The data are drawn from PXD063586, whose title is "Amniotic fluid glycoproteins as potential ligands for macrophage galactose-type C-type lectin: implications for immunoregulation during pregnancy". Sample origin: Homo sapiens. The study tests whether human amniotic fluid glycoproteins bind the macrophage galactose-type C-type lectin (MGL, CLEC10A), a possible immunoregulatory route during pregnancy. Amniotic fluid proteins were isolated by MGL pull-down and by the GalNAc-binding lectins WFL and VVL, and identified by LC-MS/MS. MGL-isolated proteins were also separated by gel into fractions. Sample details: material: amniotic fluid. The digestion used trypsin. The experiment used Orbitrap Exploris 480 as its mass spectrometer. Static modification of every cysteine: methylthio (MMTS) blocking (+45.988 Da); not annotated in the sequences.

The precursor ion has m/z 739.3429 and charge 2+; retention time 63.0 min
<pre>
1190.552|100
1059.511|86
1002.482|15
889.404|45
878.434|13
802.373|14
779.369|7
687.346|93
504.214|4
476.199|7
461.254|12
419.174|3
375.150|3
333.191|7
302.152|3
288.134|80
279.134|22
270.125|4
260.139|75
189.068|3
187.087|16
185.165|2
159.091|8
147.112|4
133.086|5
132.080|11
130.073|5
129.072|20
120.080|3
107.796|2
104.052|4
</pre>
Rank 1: TWMGLSDPEGAWK, probability 99%
PTMs: none; Chemical formula: C67H96N16O20S; Theoretical neutral mass: 1476.6708 Da; Explained intensity: 84%; Cleavages seen: 9 of 12; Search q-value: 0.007; Protein's organism: Homo sapiens; Precursor neutral mass: 1476.671 Da; Specificity: one end was not made by the enzyme; Order not shown by the fragments: T1-W2, P8-E9, G10-A11
Explained peaks: 147.11 (y(1)) | 333.19 (y(2)) | 461.25 (y(4)) | 687.35 (y(6)) | 802.37 (y(7)) | 889.40 (y(8)) | 1002.48 (y(9)) | 1059.51 (y(10)) | 1190.55 (y(11)) | 288.13 (b(2)) | 419.17 (b(3)) | 476.20 (b(4)) | 270.13 (b(2)-H2O) | 260.14 (a(2)) | 189.07 (int. MG) | 302.15 (int. MGL) | 375.15 (int. WMG) | 104.05 (imm. M) | 159.09 (imm. W)